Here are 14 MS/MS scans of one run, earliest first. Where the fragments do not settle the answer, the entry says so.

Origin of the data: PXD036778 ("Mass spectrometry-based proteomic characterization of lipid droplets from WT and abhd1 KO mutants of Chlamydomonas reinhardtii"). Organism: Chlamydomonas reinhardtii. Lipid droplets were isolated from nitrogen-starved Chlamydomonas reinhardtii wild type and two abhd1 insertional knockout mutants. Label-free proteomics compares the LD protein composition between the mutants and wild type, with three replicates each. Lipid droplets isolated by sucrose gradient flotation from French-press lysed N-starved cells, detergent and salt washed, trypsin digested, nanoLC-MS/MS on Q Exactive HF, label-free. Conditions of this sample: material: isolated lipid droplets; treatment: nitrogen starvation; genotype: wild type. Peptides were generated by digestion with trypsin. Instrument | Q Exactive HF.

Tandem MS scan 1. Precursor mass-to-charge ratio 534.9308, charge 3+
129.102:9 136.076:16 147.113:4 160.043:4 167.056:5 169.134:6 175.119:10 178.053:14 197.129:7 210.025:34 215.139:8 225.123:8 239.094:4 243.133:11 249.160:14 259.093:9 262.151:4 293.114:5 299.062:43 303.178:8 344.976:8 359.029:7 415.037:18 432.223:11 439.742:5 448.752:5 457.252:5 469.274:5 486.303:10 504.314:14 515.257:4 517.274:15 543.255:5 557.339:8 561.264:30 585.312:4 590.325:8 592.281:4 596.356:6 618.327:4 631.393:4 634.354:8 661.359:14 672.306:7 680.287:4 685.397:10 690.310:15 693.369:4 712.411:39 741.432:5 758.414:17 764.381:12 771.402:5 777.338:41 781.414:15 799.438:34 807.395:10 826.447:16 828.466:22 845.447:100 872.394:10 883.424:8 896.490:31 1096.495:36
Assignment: YITKGYVSEEEAGR at M+1 (confidence 0.99)
Protein: Protochlorophyllide reductase, chloroplastic (PORA, Q39617)
Protein's organism: Chlamydomonas reinhardtii
Fragment annotation:
136.08,Imm-Y
175.12,y1
249.16,a2
303.18,y3
432.22,y4
543.26,y5-18
561.26,y5
690.31,y6
777.34,y7
1096.50,y10

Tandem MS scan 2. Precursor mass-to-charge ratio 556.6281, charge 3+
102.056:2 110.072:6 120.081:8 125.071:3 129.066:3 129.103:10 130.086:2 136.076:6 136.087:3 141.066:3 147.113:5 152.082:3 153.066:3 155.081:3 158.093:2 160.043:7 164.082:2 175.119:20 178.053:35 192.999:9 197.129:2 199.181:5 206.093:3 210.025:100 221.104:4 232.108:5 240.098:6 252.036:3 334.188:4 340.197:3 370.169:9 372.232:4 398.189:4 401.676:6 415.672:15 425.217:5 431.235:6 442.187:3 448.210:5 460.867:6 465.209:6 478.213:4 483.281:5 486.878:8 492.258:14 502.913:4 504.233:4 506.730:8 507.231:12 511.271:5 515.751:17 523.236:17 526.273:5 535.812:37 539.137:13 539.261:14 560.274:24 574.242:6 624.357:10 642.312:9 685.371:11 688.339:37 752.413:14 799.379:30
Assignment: LLM(+15.99)HLQVQQEQQR at M+1 (confidence 0.98)
Protein: AB hydrolase-1 domain-containing protein (CHLRE_03g194650v5, A0A2K3DYJ2)
Protein's organism: Chlamydomonas reinhardtii
Fragment annotation:
102.06,Imm-E
110.07,Imm-H
158.09,y1-17
175.12,y1
199.18,a2
398.19,LM(+15.99)H internal
431.24,y3
511.27,b4
560.27,y4
624.36,b5
688.34,y5
752.41,b6
799.38,y6-17

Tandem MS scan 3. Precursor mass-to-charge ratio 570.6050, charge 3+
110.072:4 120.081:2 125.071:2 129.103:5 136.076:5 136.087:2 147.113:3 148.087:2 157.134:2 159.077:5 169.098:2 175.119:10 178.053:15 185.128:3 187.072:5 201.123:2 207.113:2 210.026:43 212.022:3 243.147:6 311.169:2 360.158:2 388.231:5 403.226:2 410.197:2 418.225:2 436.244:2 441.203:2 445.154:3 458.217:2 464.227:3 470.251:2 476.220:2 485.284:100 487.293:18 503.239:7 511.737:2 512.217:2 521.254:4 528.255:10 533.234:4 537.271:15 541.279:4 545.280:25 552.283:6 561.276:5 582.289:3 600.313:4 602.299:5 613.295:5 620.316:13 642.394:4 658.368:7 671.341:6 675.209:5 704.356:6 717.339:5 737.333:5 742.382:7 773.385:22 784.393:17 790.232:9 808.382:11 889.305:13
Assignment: (+42.01)-LGNHGVTSC(+57.02)AADPGGVR (confidence 0.85)
Protein: Uncharacterized protein (CHLRE_16g685400v5, A8ISA5)
Protein's organism: Chlamydomonas reinhardtii
Fragment annotation:
110.07,Imm-H
175.12,y1
185.13,a2
243.15,y5^2
388.23,y4
464.23,b4
485.28,y5
503.24,b5-18
521.25,b5
582.29,y6-18
600.31,y6
602.30,b6-18
620.32,b6
671.34,y7
742.38,y8
808.38,b8

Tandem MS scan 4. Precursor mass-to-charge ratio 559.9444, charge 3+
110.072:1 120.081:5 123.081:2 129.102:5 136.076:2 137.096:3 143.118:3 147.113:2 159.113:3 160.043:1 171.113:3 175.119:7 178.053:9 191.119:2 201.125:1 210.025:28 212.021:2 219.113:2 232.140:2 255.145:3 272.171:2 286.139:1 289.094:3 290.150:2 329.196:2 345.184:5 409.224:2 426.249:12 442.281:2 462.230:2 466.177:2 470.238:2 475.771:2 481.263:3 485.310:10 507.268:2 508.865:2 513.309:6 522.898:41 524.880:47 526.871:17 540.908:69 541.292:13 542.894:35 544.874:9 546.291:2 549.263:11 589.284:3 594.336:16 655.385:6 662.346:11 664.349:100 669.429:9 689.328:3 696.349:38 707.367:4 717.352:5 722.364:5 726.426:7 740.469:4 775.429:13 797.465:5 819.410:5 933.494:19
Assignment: VADPYRSM(+15.99)FPAPPGR at M+1 (confidence 0.75)
Fragment annotation:
120.08,Imm-F
136.08,Imm-Y
143.12,a2
171.11,b2
175.12,y1
232.14,y2
286.14,b3
329.20,y3
409.22,y4-17
426.25,y4
594.34,y6
664.35,y12-64^2
696.35,y12^2

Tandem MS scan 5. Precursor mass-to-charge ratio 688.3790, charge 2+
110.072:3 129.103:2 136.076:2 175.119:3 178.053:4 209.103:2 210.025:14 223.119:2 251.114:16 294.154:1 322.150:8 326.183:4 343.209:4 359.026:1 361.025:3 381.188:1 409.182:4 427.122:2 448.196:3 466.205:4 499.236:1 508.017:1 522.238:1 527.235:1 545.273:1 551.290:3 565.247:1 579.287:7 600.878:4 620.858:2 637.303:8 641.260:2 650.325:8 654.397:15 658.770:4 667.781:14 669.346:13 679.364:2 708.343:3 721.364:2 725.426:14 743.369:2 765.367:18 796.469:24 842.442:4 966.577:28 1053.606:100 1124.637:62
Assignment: none found

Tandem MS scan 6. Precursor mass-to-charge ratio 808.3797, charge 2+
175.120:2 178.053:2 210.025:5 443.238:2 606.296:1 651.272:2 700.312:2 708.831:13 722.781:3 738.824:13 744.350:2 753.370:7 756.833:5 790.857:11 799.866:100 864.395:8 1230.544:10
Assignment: QAPASSGIEFYGPNR + a sodium ion in place of a proton (+21.982 Da) (site open) (confidence 0.90)
Protein: Chlorophyll a-b binding protein, chloroplastic (LhcII-1.3, Q93WL4)
Protein's organism: Chlamydomonas reinhardtii
Fragment annotation:
175.12,y1
443.24,y4
606.30,y5
700.31,y13-17^2
708.83,y13^2
744.35,y14^2
753.37,y6
799.87,prec-17^2
1230.54,b12

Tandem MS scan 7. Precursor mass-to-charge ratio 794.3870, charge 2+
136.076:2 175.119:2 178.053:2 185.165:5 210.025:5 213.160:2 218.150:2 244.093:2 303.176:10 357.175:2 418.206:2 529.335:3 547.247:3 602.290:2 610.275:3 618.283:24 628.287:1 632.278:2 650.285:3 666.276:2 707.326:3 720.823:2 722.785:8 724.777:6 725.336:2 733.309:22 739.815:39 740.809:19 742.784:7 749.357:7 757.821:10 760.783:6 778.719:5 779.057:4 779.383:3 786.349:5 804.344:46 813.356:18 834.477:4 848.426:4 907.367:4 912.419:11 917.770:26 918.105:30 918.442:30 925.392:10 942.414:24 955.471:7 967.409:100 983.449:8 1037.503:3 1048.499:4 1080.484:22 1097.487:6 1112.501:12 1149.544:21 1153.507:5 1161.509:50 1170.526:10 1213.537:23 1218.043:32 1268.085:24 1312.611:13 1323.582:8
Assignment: LPYTEAVFNETM(+15.99)R at M+1 (confidence 0.75)
Fragment annotation:
136.08,Imm-Y
175.12,y1
602.29,y5-64
666.28,y5
749.36,y6-64
813.36,y6
848.43,y7-64
912.42,y7
983.45,y8
1048.50,y9-64
1112.50,y9
1149.54,y10-64
1213.54,y10
1312.61,y11-64

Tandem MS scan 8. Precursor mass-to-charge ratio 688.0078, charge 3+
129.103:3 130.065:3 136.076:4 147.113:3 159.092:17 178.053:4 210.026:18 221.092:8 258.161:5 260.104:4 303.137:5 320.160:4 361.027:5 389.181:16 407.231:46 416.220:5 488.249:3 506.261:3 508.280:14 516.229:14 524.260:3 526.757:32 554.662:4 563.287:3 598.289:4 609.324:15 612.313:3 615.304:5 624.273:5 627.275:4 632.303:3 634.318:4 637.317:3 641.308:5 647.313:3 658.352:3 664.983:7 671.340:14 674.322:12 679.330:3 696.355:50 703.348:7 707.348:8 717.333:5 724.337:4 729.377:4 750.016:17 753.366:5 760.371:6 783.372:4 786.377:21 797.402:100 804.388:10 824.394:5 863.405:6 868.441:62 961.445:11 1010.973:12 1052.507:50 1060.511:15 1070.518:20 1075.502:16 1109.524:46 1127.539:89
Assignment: YGVSVGASTLGW(+15.99)ATSTTPYK (confidence 0.90)
Protein: Uncharacterized protein (CHLRE_09g405500v5, A0A2K3DF70)
Protein's organism: Chlamydomonas reinhardtii
Fragment annotation:
129.10,y1-18
136.08,Imm-Y
147.11,y1
159.09,Imm-W
221.09,b2
260.10,GW(+15.99) internal
320.16,b3
389.18,b4-18
407.23,y3
488.25,b5-18
506.26,b5
508.28,y4
526.76,y9-18^2
563.29,b6
609.32,y5
634.32,b7
671.34,y12^2
679.33,y6-17
696.36,y6
703.35,b8-18
797.40,y7
804.39,b9-18
868.44,y8
1052.51,y9-18
1070.52,y9
1109.52,y10-18
1127.54,y10

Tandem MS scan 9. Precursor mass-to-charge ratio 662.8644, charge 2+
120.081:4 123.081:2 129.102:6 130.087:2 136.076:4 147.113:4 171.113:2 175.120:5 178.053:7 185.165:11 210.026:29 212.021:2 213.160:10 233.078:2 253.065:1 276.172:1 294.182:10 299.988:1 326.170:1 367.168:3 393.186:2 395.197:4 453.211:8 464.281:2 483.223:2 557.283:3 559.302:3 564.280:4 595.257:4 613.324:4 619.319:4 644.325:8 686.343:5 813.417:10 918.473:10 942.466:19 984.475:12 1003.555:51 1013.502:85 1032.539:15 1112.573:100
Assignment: VLVAEQGAAGLFK and a sodium ion in place of a proton (+21.982 Da), position not fixed by the fragments (confidence 0.90)
Protein: CR057 protein (CHLRE_03g172300v5, Q84X74)
Protein's organism: Chlamydomonas reinhardtii
Fragment annotation:
120.08,Imm-F
129.10,y1-18
130.09,y1-17
147.11,y1
171.11,VA internal
185.17,a2
213.16,b2
276.17,y2-18
294.18,y2
918.47,b10
942.47,y9
1013.50,y10
1112.57,y11

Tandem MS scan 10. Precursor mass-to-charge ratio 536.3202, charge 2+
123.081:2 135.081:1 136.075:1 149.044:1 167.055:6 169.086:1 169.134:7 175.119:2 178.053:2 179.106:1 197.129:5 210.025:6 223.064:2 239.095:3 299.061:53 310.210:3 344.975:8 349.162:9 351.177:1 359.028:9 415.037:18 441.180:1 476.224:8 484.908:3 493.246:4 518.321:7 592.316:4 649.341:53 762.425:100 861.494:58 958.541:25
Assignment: LPVLGVW(+3.99)QR (confidence 0.90)
Protein: Glycoside hydrolase (CHLRE_03g171050v5, A0A2K3DX29)
Protein's organism: Chlamydomonas reinhardtii
Fragment annotation:
169.13,PV-28 internal
175.12,y1
197.13,PV internal
310.21,b3
476.22,y3-17
493.25,y3
592.32,y4
649.34,y5
762.43,y6
861.49,y7
958.54,y8

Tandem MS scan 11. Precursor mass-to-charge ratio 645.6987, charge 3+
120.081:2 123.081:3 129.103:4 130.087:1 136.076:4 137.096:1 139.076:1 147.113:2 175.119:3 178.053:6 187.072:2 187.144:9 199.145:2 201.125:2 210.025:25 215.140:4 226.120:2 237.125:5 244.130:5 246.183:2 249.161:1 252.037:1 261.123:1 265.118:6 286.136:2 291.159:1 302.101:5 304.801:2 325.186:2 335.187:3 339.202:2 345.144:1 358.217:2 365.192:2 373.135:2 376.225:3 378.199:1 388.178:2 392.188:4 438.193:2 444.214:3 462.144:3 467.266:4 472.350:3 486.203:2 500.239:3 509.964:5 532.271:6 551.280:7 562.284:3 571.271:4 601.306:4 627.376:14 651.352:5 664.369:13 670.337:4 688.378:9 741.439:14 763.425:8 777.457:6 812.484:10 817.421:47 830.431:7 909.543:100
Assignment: AN(+0.98)GEVVVDKIPAGPDLIVK (confidence 0.98)
Protein: Cytochrome f (petA, P23577)
Protein's organism: Chlamydomonas reinhardtii
Fragment annotation:
129.10,y1-18
130.09,y1-17
147.11,y1
187.07,b2
226.12,PAG internal
246.18,y2
302.10,N(+0.98)GE internal
339.20,IPAG internal
373.14,b4
472.35,y4
551.28,PAGPDL internal
571.27,b6
670.34,b7
741.44,y7
812.48,y8
909.54,y9

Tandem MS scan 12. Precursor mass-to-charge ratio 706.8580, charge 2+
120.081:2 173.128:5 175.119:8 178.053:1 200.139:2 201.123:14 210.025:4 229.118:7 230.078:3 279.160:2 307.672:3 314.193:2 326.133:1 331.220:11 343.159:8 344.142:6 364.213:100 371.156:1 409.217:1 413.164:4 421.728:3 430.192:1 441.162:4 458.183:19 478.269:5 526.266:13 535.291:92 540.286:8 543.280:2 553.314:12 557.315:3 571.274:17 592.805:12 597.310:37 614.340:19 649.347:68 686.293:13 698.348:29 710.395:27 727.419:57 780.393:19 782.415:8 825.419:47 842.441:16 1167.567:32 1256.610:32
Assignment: DIDNIDIGPERR (confidence 0.99)
Protein: Betaine lipid synthase (BTA1, Q6DN05)
Protein's organism: Chlamydomonas reinhardtii
Specificity: one end was not made by the enzyme
Fragment annotation:
175.12,y1
201.12,a2
229.12,b2
230.08,DN internal
314.19,y2-17
326.13,b3-18
331.22,y2
343.16,IDN internal
344.14,b3
364.21,y6^2
421.73,y7^2
430.19,a4
441.16,b4-17
458.18,b4
478.27,y8^2
535.29,y9^2
540.29,y4-17
543.28,a5
557.32,y4
571.27,b5
592.81,y10^2
597.31,y5-17
614.34,y5
649.35,y11^2
686.29,b6
698.35,prec-17^2
710.40,y6-17
727.42,y6
825.42,y7-17
842.44,y7
1167.57,y10-17

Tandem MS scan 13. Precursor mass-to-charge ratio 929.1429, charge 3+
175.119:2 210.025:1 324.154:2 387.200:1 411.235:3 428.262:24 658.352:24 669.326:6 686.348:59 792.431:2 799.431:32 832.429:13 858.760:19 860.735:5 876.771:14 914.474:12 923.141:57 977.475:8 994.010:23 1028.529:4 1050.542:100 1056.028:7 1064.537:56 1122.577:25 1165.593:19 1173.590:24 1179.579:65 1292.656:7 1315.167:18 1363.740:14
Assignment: no peptide assigned

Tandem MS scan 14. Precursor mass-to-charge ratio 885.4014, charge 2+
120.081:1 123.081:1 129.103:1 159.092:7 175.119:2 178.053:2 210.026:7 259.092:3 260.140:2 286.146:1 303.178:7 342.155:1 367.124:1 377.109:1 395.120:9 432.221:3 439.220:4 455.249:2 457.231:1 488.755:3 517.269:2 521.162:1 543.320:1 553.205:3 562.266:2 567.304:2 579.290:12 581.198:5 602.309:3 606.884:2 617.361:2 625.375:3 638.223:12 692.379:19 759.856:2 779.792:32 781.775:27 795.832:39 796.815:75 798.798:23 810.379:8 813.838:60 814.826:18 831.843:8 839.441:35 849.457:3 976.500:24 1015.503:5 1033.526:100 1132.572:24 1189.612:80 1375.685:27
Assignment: GGEEWGVGHFLFEQR, carrying a sodium ion in place of a proton (+21.982 Da) at an undetermined site (confidence 0.90)
Protein: Uncharacterized protein (CHLRE_09g398700v5, A0A2K3DCZ6)
Protein's organism: Chlamydomonas reinhardtii
Fragment annotation:
120.08,Imm-F
159.09,Imm-W
175.12,y1
303.18,y2
342.16,GHF internal
367.12,a4
377.11,b4-18
395.12,b4
432.22,y3
488.76,y7^2
517.27,y8^2
553.21,a5
562.27,y4-17
579.29,y4
581.20,b5
638.22,b6
692.38,y5
839.44,y6
976.50,y7
1015.50,y8-18
1033.53,y8
1189.61,y10
1375.69,y11